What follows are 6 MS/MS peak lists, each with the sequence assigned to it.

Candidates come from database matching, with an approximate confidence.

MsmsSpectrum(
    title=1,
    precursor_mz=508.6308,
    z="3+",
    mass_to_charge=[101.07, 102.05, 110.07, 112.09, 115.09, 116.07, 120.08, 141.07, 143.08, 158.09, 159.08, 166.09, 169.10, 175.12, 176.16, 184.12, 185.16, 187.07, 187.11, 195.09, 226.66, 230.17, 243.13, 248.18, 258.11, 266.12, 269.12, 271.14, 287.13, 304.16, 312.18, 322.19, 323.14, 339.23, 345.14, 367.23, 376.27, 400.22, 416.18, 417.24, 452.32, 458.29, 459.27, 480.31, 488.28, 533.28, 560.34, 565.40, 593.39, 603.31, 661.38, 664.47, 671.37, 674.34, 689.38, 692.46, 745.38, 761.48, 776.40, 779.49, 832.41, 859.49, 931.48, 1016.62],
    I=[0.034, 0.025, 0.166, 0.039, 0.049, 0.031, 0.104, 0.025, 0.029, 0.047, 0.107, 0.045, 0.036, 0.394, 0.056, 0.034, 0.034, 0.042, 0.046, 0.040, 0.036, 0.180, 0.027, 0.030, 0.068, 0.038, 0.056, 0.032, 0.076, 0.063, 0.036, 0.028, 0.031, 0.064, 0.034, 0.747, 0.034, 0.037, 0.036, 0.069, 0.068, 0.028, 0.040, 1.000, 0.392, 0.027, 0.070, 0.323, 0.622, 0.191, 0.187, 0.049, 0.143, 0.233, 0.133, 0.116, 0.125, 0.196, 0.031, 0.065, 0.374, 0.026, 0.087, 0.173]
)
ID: (+229.16)-HLLVSAADAIER
Reliability: 0.99
PTMs: a TMT 6/10/11-plex tag on the N-terminus
Calculated mass: 1522.8670 Da
Intensity explained: 80%
Labelled peaks: 102.05 [Imm-E]; 110.07 [Imm-H]; 112.09 [Imm-R-NH3]; 115.09 [internal AA-CO]; 141.07 [internal SA-H2O]; 143.08 [internal AA]; 158.09 [y1-NH3]; 159.08 [internal SA]; 169.10 [internal VS-H2O]; 175.12 [y1]; 184.12 [b1^2]; 187.07 [internal AD]; 187.11 [internal VS]; 230.17 [intact tag]; 243.13 [internal IE]; 258.11 [internal AAD]; 287.13 [y2-NH3]; 304.16 [y2]; 339.23 [a1]; 345.14 [internal SAAD]; 367.23 [b1]; 400.22 [y3-NH3]; 417.24 [y3]; 452.32 [a2]; 480.31 [b2]; 488.28 [y4]; 565.40 [a3]; 593.39 [b3]; 603.31 [y5]; 664.47 [a4]; 674.34 [y6]; 692.46 [b4]; 745.38 [y7]; 761.48 [b5-H2O]; 779.49 [b5]; 832.41 [y8]; 931.48 [y9]

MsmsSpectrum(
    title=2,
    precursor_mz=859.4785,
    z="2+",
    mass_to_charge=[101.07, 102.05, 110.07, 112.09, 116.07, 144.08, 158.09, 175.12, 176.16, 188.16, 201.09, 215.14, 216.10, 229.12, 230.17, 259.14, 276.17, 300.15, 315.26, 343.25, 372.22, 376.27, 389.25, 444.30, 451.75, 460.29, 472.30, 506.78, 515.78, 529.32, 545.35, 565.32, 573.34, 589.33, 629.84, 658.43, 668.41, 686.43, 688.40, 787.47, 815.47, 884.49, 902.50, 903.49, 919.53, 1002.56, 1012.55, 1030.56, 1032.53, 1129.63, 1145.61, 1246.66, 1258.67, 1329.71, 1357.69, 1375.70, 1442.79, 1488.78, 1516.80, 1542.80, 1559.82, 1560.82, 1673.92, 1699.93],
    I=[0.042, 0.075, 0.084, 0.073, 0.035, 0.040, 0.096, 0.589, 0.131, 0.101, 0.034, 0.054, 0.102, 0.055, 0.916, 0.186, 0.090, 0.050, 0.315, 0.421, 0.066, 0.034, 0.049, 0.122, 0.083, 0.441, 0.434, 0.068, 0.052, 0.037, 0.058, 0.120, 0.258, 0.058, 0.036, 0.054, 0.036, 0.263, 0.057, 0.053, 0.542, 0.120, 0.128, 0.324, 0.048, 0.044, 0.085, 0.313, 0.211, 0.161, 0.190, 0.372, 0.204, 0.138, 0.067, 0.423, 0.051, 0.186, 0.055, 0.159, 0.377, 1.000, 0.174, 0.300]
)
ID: (+229.16)-LETLESQVEALTR
Reliability: 0.99
PTMs: a TMT 6/10/11-plex tag on the N-terminus
Calculated mass: 1716.9461 Da
Intensity explained: 73%
Labelled peaks: 101.07 [Imm-Q]; 102.05 [Imm-E]; 112.09 [Imm-R-NH3]; 158.09 [y1-NH3]; 175.12 [y1]; 201.09 [internal EA]; 215.14 [internal TL]; 216.10 [internal SQ]; 229.12 [internal VE]; 230.17 [intact tag]; 259.14 [y2-NH3]; 276.17 [y2]; 300.15 [internal VEA]; 315.26 [a1]; 343.25 [b1]; 372.22 [y3-NH3]; 389.25 [y3]; 444.30 [a2]; 460.29 [y4]; 472.30 [b2]; 545.35 [a3]; 573.34 [b3]; 589.33 [y5]; 658.43 [a4]; 668.41 [b4-H2O]; 686.43 [b4]; 688.40 [y6]; 787.47 [a5]; 815.47 [b5]; 884.49 [b6-H2O]; 902.50 [b6]; 903.49 [y8]; 1002.56 [a7]; 1012.55 [b7-H2O]; 1030.56 [b7]; 1032.53 [y9]; 1129.63 [b8]; 1145.61 [y10]; 1246.66 [y11]; 1258.67 [b9]; 1329.71 [b10]; 1357.69 [y12-H2O]; 1375.70 [y12]; 1442.79 [b11]

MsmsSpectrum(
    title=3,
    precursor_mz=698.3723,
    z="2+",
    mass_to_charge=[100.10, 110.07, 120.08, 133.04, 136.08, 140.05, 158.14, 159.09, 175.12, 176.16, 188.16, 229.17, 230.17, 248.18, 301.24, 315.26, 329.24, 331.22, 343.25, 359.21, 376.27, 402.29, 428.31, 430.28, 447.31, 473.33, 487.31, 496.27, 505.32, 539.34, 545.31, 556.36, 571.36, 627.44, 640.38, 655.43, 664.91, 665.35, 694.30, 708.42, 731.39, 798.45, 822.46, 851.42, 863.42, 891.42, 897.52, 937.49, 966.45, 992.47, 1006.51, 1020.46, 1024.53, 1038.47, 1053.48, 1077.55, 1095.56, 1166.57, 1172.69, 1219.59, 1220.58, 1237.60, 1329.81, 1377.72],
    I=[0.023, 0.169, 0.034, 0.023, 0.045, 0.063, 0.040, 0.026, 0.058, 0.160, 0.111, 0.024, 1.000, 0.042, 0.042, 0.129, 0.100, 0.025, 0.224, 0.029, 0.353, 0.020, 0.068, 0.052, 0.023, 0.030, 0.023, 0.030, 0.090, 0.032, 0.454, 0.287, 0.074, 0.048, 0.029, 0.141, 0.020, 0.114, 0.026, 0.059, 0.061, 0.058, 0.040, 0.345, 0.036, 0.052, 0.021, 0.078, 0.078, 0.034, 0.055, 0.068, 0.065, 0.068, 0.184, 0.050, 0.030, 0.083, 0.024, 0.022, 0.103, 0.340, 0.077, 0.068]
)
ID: (+229.16)-LSDWC(+57.02)EK(+229.16)
Reliability: 0.99
PTMs: a TMT 6/10/11-plex tag on the N-terminus, carbamidomethylation on C5 and a TMT 6/10/11-plex tag on K7
Calculated mass: 1394.7270 Da
Intensity explained: 53%
Labelled peaks: 133.04 [Imm-C(cam)]; 159.09 [Imm-W]; 230.17 [intact tag]; 315.26 [a1]; 343.25 [b1]; 376.27 [y1]; 402.29 [a2]; 430.28 [b2]; 487.31 [y2-H2O]; 505.32 [y2]; 545.31 [b3]; 665.35 [y3]; 731.39 [b4]; 851.42 [y4]; 863.42 [a5]; 891.42 [b5]; 966.45 [y5]; 992.47 [a6]; 1020.46 [b6]; 1053.48 [y6]

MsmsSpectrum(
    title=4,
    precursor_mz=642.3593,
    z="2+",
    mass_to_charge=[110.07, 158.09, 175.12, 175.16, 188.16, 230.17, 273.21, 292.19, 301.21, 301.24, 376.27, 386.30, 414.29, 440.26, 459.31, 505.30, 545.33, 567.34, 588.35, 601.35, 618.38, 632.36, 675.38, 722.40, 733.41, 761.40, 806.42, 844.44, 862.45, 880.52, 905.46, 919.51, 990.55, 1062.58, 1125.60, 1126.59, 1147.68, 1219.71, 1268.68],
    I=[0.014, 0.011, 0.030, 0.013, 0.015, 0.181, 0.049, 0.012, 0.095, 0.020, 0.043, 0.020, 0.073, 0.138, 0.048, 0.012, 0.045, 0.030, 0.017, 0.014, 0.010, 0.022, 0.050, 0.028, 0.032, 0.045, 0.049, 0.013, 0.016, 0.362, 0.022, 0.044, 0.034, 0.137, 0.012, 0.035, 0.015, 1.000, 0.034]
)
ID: (+229.16)-ALMSEM(+15.99)K(+229.16)
Reliability: 0.90
PTMs: a TMT 6/10/11-plex tag on the N-terminus, oxidation on M6 and a TMT 6/10/11-plex tag on K7
Calculated mass: 1282.7031 Da
Intensity explained: 29%
Labelled peaks: 230.17 [intact tag]; 273.21 [a1]; 301.21 [b1]; 376.27 [y1]; 386.30 [a2]; 414.29 [b2]; 459.31 [y2-CH4SO]; 505.30 [y2-H2O]; 545.33 [b3]; 588.35 [y3-CH4SO]; 632.36 [b4]; 675.38 [y4-CH4SO]; 733.41 [a5]; 761.40 [b5]; 806.42 [y5-CH4SO]; 844.44 [b6-CH4SO]; 919.51 [y6-CH4SO]

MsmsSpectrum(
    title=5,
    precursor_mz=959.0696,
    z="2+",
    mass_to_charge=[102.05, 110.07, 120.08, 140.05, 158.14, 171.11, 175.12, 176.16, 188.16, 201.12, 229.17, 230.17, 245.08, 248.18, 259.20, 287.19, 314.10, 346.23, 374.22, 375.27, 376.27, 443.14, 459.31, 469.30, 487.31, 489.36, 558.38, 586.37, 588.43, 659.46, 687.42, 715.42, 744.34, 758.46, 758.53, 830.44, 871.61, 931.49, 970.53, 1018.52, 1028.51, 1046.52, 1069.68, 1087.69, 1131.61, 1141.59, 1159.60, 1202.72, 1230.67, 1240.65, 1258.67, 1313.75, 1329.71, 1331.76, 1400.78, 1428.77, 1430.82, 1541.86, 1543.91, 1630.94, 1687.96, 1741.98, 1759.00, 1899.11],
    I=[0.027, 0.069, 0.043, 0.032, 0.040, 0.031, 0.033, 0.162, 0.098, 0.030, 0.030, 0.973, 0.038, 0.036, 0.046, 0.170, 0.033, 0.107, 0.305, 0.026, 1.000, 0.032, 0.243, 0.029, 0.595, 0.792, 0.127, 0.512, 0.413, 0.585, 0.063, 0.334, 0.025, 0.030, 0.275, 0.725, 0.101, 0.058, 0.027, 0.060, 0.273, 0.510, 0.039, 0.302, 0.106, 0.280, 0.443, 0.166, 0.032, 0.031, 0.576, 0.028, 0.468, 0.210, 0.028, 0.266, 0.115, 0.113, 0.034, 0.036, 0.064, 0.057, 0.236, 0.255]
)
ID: (+229.16)-GSLVEDESLVAVLK(+229.16)
Reliability: 0.99
PTMs: a TMT 6/10/11-plex tag on the N-terminus and a TMT 6/10/11-plex tag on K14
Calculated mass: 1916.1236 Da
Intensity explained: 89%
Labelled peaks: 102.05 [Imm-E]; 171.11 [internal VA]; 201.12 [internal SL]; 230.17 [intact tag]; 245.08 [internal ED]; 259.20 [a1]; 287.19 [b1]; 346.23 [a2]; 374.22 [b2]; 376.27 [y1]; 459.31 [a3]; 469.30 [b3-H2O]; 487.31 [b3]; 489.36 [y2]; 558.38 [a4]; 586.37 [b4]; 588.43 [y3]; 659.46 [y4]; 687.42 [a5]; 715.42 [b5]; 758.53 [y5]; 830.44 [b6]; 871.61 [y6]; 1018.52 [a8]; 1028.51 [b8-H2O]; 1046.52 [b8]; 1069.68 [y8-H2O]; 1087.69 [y8]; 1131.61 [a9]; 1141.59 [b9-H2O]; 1159.60 [b9]; 1202.72 [y9]; 1230.67 [a10]; 1240.65 [b10-H2O]; 1258.67 [b10]; 1313.75 [y10-H2O]; 1329.71 [b11]; 1331.76 [y10]; 1400.78 [a12]; 1428.77 [b12]; 1430.82 [y11]; 1541.86 [b13]; 1543.91 [y12]; 1630.94 [y13]

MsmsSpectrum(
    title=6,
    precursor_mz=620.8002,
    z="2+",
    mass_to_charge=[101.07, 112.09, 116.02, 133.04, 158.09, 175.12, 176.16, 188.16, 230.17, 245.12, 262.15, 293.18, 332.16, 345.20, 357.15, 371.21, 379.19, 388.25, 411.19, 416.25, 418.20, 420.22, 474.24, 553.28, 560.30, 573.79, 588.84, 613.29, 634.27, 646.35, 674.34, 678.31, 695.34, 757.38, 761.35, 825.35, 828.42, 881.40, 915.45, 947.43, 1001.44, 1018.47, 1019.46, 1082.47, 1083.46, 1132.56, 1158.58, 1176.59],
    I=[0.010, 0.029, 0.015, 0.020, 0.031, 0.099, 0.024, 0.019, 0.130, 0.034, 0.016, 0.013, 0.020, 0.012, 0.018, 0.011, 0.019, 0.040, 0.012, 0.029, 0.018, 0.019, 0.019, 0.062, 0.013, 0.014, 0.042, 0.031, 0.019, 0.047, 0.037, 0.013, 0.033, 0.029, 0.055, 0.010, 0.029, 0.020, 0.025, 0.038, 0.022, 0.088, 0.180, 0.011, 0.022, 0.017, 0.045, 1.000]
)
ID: (+229.16)-WGSNM(+15.99)ASSR
Reliability: 0.90
PTMs: a TMT 6/10/11-plex tag on the N-terminus and oxidation on M5
Calculated mass: 1239.5869 Da
Intensity explained: 27%
Labelled peaks: 112.09 [Imm-R-NH3]; 158.09 [y1-NH3]; 175.12 [y1]; 230.17 [intact tag]; 245.12 [y2-NH3]; 262.15 [y2]; 332.16 [y3-NH3]; 388.25 [a1]; 416.25 [b1]; 420.22 [y4]; 560.30 [b3]; 646.35 [a4]; 674.34 [b4]; 757.38 [b5-CH4SO]; 761.35 [y8-CH4SO]; 825.35 [y8]; 828.42 [b6-CH4SO]; 915.45 [b7-CH4SO]

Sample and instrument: Origin (species): Nematostella vectensis. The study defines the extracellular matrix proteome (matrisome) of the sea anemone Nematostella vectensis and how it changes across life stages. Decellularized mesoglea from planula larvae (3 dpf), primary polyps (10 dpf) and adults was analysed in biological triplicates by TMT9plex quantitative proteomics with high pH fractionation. Cleavage enzyme: trypsin. Data were collected on Q Exactive.